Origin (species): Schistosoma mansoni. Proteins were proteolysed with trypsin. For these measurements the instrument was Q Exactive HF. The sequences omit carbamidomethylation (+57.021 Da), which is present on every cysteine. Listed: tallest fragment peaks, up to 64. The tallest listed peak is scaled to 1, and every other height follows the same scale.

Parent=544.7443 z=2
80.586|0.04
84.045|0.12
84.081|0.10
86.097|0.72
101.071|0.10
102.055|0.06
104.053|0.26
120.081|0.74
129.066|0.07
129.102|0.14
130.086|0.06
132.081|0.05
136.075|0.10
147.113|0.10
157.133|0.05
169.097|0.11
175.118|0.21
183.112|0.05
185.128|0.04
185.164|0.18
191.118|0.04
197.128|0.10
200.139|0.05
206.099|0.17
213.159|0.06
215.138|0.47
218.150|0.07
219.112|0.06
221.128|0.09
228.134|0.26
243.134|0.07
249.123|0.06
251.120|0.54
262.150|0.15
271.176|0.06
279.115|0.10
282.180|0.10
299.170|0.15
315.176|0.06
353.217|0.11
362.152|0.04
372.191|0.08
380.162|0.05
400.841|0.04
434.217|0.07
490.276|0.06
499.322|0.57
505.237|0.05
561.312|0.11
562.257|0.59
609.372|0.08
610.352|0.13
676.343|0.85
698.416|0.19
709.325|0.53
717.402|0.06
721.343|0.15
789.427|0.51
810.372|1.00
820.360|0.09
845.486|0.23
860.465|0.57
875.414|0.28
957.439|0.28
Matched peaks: imm E-H2O (84.045), imm E (102.055), imm M (104.053), imm F (120.081), y1 (175.118), a2 (251.120), y2 (262.150), b2 (279.115), b3-H2O (362.152), b3 (380.162), y4 (505.237), y5 (562.257), y6 (709.325), y7 (810.372), y8 (957.439)
Ranked matches: {"MFTFGNESR": 0.99}
PTMs: none
Molecular formula: C47H69N13O15S
Intensity explained: 37%
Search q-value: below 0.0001
Source protein: Calcium-transporting ATPase (SMA1, Q27779)
Protein's organism: Schistosoma mansoni
Neutral mass: 1087.474 Da
Residues the ladder does not order: N6-E7